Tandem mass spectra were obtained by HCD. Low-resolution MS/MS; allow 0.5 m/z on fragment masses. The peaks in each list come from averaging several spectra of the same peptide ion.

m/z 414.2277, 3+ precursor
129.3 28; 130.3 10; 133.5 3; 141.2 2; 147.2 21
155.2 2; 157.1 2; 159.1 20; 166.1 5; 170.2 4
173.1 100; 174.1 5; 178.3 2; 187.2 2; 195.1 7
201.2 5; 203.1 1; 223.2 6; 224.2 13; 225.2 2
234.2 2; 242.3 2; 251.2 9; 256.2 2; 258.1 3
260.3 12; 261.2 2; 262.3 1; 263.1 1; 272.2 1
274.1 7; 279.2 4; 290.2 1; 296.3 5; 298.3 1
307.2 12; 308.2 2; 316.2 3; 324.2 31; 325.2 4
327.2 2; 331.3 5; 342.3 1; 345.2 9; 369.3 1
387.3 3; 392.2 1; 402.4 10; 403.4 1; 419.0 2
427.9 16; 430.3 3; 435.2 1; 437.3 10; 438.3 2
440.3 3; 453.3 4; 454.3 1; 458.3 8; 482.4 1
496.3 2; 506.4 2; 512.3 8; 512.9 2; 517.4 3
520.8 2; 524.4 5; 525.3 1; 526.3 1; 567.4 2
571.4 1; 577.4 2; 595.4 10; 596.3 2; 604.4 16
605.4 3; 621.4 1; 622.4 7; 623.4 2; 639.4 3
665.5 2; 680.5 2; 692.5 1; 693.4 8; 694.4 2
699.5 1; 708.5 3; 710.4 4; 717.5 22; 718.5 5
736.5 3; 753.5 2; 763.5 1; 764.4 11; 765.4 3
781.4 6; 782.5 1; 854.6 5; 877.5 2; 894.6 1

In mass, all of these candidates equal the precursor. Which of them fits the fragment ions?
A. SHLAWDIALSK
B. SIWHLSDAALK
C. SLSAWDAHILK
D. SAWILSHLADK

B.

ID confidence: very strong
Peak assignments:
| m/z | ion |
|---|---|
| 147.2 | y1 |
| 159.1 | imm(W) |
| 166.1 | y3++ |
| 173.1 | a2 |
| 201.2 | b2 |
| 242.3 | y2-H2O |
| 260.3 | y2 |
| 331.3 | y3 |
| 387.3 | b3 |
| 402.4 | y4 |
| 403.4 | y4 iso1 |
| 427.9 | y8++ |
| 517.4 | y5 |
| 524.4 | b4 |
| 525.3 | b4 iso1 |
| 604.4 | y6 |
| 605.4 | y6 iso1 |
| 717.5 | y7 |
| 718.5 | y7 iso1 |
| 854.6 | y8 |